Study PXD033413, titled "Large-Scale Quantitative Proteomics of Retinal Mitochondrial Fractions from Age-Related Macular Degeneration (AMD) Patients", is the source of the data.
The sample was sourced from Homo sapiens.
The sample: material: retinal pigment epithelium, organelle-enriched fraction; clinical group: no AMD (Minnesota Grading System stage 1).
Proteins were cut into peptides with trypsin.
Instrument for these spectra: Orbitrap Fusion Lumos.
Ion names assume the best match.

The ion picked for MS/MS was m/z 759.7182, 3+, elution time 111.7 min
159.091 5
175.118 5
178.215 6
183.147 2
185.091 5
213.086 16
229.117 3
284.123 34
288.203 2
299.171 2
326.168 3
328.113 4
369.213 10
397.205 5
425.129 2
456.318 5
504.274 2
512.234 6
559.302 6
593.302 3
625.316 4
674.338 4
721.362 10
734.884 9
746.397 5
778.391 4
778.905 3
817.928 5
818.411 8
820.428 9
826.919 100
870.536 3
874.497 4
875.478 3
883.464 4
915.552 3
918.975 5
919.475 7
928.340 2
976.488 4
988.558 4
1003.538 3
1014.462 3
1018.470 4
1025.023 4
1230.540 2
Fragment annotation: 175.118 y1 +R | 559.302 y4 +RNN | 674.338 y5 +D | 734.884 y12++ | 778.391 y13++ +S | 826.919 y14++ +P | 883.464 y15++ +I | 918.975 y16++ +A | 976.488 y17++ +D | 1025.023 y18++ +P | 229.117 b2 +LD | 326.168 b3 +P | 512.234 b5 +DA | 625.316 b6 +I | 1014.462 y8-NH3 | 818.411 y14-NH3++ | 185.091 int PS | 213.086 int DP | 284.123 int PDA | 328.113 int DPD | 369.213 int AIPS | 397.205 int PDAI | 919.475 y16++ isotope
Leading candidate: LDPDAIPSPIQVIEDDRNNR
P(correct): 99%
PTMs: none; Molecular formula: C96H157N29O35; Calculated monoisotopic mass: 2276.1397 Da; Error: -3.0 ppm; Bonds covered: 10 of 19; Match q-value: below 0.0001; Protein: Protein transport protein Sec24C (SEC24C, P53992); Residues: 321-340; Species: Homo sapiens; Stretches of unproven order: L1-D2, P9-D15, R17-N19